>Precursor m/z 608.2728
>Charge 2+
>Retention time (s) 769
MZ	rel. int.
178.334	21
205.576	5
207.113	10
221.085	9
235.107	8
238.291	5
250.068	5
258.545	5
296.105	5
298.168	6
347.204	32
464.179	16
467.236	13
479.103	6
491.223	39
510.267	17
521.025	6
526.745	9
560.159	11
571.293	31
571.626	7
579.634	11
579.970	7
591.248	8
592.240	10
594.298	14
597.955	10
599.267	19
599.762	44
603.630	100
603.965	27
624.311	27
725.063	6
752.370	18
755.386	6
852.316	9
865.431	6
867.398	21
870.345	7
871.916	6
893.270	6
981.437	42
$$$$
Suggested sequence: YANDQNYTAR
Assignment confidence: 0.99
Molecular formula: C51H74N16O19
Monoisotopic mass: 1214.5316 Da
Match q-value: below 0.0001
Neutral mass: 1214.531 Da
Order not fixed by the main ion series: T8-R10
Interpreted peaks: [(207.113, "a2"), (235.107, "b2"), (347.204, "y3"), (464.179, "b4"), (491.223, "y8²⁺"), (510.267, "y4"), (526.745, "y9²⁺"), (592.240, "b5"), (599.267, "p-H2O²⁺"), (599.762, "p-NH3²⁺"), (624.311, "y5"), (752.370, "y6"), (852.316, "b7-NH3"), (867.398, "y7"), (981.437, "y8")]

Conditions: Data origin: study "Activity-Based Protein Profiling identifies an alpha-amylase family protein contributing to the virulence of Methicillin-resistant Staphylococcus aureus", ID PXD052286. Sample organism: Staphylococcus aureus. Live cells labelled with biotinylated probes (2 µM) or DMSO, lysed in RIPA, streptavidin enrichment, on-bead trypsin digestion, C18 cleanup; nanoLC C18 60 min gradient, Orbitrap Exploris 480 DDA Top20; Proteome Discoverer 2.5. The sample: strain: USA300 JE2; material: cells; medium: tryptic soy agar with 100 mM MgCl2; time: 24 h growth; extract: streptavidin enrichment of probe-labelled proteins. The protease used was trypsin. Which fragmentation method? CID.